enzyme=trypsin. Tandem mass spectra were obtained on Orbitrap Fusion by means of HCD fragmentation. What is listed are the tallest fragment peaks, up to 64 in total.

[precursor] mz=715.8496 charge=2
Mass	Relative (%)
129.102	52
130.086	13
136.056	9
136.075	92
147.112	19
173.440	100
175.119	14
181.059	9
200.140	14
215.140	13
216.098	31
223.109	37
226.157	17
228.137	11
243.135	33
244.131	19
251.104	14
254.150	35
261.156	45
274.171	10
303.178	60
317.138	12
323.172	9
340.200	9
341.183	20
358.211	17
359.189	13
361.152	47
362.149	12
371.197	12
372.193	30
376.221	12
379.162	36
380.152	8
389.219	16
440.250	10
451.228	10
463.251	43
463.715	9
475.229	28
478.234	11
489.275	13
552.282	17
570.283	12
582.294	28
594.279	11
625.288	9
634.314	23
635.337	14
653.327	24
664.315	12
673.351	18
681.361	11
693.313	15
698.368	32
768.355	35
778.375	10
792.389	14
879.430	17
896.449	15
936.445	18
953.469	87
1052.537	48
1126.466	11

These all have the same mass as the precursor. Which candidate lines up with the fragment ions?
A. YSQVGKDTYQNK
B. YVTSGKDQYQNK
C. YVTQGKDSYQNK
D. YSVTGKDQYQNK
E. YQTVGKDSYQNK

Result: A, YSQVGKDTYQNK. Matched ions (b and y): 15 for A, 7 for B, 7 for C, 8 for D and 8 for E.

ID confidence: secure
Explained peaks: 147.11 (y1+) | 261.16 (y2+) | 389.22 (y3+) | 552.28 (y4+) | 653.33 (y5+) | 768.36 (y6+) | 896.45 (y7+) | 953.47 (y8+) | 1052.54 (y9+) | 634.31 (y11++) | 251.10 (b2+) | 379.16 (b3+) | 478.23 (b4+) | 778.38 (b7+) | 879.43 (b8+) | 129.10 (y1-H2O+) | 130.09 (y1-NH3+) | 244.13 (y2-NH3+) | 372.19 (y3-NH3+) | 936.45 (y8-NH3+) | 582.29 (y10-NH3++) | 361.15 (b3-H2O+) | 323.17 (b6-H2O++) | 223.11 (a2+) | 200.14 (internal-QV-CO) | 216.10 (internal-SQ) | 228.14 (internal-QV) | 136.08 (Y immonium)